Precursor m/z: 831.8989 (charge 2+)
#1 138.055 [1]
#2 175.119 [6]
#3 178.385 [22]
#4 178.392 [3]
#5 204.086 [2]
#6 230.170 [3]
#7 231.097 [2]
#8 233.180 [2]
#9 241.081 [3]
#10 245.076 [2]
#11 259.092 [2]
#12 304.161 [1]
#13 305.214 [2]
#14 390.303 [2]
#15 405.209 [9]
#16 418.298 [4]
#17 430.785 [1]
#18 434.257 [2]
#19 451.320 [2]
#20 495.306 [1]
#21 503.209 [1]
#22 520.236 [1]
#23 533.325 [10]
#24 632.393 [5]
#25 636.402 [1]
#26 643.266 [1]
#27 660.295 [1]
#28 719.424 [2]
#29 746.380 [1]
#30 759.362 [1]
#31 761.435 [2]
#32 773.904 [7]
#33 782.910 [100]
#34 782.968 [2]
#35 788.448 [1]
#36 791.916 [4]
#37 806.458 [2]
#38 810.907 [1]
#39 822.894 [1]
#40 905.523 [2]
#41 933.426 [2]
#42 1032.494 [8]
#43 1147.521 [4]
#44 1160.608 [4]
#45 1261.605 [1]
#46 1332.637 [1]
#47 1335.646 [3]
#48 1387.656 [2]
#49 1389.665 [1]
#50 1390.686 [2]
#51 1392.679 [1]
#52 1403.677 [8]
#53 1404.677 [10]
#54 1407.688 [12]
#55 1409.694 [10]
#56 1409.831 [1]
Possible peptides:
1. (tmtpro)-LDVSSVAS(ph)DTER (confidence 99%)
Precursor mass error: -0.1 ppm
Backbone bonds with an ion: 10 of 11
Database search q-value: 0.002
Protein: Lipopolysaccharide-responsive and beige-like anchor protein (Lrba, Q9ESE1)
Residues: 1241-1252
Taxon: Mus musculus
Specificity: one end was not made by the enzyme
Ion assignments:
#1 138.055 [1] (none)
#2 175.119 [6] (y1)
#3 178.385 [22] (none)
#4 178.392 [3] (none)
#5 204.086 [2] (none)
#6 230.170 [3] (none)
#7 231.097 [2] (int(TE))
#8 233.180 [2] (none)
#9 241.081 [3] (none)
#10 245.076 [2] (none)
#11 259.092 [2] (none)
#12 304.161 [1] (y2)
#13 305.214 [2] (whole tag)
#14 390.303 [2] (a1)
#15 405.209 [9] (y3)
#16 418.298 [4] (b1)
#17 430.785 [1] (none)
#18 434.257 [2] (none)
#19 451.320 [2] (none)
#20 495.306 [1] (none)
#21 503.209 [1] (y4-NH3)
#22 520.236 [1] (y4)
#23 533.325 [10] (b2)
#24 632.393 [5] (b3)
#25 636.402 [1] (none)
#26 643.266 [1] (none)
#27 660.295 [1] (y6-H3PO4)
#28 719.424 [2] (b4)
#29 746.380 [1] (none)
#30 759.362 [1] (y7-H3PO4)
#31 761.435 [2] (none)
#32 773.904 [7] (none)
#33 782.910 [100] (p-H3PO4++)
#34 782.968 [2] (none)
#35 788.448 [1] (b5-H2O)
#36 791.916 [4] (none)
#37 806.458 [2] (b5)
#38 810.907 [1] (none)
#39 822.894 [1] (p-H2O++)
#40 905.523 [2] (b6)
#41 933.426 [2] (y9-H3PO4)
#42 1032.494 [8] (y10-H3PO4)
#43 1147.521 [4] (y11-H3PO4)
#44 1160.608 [4] (b9-H3PO4)
#45 1261.605 [1] (none)
#46 1332.637 [1] (none)
#47 1335.646 [3] (none)
#48 1387.656 [2] (none)
#49 1389.665 [1] (none)
#50 1390.686 [2] (none)
#51 1392.679 [1] (none)
#52 1403.677 [8] (none)
#53 1404.677 [10] (none)
#54 1407.688 [12] (none)
#55 1409.694 [10] (none)
#56 1409.831 [1] (none)

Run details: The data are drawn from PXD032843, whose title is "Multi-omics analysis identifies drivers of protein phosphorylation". The sample originates from Mus musculus. The proteins had been digested by Lys-C. Fragmented using HCD.